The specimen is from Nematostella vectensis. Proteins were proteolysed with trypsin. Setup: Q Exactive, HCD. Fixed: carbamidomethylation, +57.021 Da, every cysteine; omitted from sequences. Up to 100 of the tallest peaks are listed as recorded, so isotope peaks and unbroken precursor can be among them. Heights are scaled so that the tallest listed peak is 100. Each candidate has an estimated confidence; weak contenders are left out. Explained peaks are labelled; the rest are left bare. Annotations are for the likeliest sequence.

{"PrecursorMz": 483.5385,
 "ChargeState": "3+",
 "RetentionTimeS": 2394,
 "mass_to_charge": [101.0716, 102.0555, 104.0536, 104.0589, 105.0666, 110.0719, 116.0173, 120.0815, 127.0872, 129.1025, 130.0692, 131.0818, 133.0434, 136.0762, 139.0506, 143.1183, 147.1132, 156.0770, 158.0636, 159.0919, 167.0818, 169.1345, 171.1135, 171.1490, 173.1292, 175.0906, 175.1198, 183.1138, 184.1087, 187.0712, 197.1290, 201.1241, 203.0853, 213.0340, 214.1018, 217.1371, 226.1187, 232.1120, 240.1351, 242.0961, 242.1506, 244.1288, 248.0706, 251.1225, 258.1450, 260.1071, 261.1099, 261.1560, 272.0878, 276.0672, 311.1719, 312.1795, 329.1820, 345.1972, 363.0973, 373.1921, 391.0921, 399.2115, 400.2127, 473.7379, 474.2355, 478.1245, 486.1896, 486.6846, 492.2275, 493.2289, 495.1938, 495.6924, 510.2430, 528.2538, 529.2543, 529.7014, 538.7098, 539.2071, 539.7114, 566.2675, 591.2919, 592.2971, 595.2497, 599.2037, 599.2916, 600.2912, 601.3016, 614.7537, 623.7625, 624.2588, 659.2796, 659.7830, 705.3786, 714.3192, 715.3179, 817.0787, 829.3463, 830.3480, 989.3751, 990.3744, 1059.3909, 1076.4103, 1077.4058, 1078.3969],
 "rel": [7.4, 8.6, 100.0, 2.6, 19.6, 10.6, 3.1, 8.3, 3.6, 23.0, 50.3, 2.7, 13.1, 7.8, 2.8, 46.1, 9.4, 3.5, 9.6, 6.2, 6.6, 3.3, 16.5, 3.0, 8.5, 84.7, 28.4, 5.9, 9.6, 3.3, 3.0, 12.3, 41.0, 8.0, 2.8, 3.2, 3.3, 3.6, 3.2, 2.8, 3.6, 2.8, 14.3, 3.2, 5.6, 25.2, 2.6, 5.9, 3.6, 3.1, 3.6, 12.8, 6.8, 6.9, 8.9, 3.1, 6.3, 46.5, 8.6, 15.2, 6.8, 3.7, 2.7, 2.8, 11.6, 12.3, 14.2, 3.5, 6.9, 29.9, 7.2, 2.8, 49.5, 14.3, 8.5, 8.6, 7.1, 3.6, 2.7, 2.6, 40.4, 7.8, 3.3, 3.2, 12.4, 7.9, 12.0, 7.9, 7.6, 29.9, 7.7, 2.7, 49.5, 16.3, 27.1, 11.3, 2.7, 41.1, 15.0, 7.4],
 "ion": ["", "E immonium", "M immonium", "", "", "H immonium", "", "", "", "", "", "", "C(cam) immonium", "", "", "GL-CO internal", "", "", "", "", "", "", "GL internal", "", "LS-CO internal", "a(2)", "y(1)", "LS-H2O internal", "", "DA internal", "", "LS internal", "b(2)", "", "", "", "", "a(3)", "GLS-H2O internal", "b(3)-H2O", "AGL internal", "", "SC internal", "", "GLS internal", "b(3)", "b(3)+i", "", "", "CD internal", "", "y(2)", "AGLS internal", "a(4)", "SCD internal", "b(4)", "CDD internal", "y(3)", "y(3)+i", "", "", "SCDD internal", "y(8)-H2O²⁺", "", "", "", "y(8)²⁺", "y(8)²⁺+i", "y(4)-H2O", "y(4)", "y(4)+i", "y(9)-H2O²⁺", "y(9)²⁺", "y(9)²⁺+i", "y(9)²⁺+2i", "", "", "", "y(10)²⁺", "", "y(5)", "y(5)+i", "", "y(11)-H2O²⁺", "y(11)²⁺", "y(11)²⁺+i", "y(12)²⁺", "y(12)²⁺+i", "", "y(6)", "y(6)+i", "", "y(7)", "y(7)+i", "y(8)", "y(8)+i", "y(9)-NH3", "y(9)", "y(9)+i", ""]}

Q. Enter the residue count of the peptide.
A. 13 residues long.

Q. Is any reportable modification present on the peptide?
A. No reportable modification.

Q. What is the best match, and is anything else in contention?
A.
1) MAGLSCDDAESHR, probability 0.99

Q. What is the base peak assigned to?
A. The peak at m/z 104.0536 comes from M immonium, that is, the immonium ion of methionine.

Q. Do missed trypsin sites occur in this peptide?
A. None.

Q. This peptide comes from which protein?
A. Thioredoxin domain-containing protein (NEMVEDRAFT_v1g234225, A7RMT9), residues 65 to 77.